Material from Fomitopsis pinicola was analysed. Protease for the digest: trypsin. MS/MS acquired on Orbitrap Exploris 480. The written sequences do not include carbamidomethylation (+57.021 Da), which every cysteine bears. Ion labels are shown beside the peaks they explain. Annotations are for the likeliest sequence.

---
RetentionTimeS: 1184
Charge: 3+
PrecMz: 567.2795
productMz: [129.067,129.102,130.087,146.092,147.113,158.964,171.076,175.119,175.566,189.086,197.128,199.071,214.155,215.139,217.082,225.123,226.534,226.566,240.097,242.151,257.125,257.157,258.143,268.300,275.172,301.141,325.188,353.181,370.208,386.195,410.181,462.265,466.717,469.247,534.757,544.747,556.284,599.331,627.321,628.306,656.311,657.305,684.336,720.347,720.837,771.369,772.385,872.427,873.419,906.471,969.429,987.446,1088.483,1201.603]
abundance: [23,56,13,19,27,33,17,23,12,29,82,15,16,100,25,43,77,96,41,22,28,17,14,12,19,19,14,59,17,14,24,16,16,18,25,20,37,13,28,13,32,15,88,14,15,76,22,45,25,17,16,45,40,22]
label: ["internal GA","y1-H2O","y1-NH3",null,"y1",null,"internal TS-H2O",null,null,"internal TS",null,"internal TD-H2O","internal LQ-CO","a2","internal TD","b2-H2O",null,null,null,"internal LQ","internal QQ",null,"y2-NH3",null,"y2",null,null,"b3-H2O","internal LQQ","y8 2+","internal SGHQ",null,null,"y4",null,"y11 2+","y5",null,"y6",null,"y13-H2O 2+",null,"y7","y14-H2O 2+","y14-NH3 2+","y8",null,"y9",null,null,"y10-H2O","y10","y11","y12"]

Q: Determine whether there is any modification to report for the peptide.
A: No, none to report.

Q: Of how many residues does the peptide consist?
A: Residues: 16.

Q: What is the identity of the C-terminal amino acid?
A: Lysine [K].

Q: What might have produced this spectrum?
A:
  ELQQLTDTSGASGHQK 0.99

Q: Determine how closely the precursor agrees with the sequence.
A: The mass error is -0.4 ppm, as the calculated m/z is 567.2797.

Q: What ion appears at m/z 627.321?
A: m/z 627.321, ion y6, the last 6 residues (ASGHQK), charge 1+.

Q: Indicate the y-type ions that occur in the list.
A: y1, y2, y4, y5, y6, y7, y8, y9, y10, y11 and y12.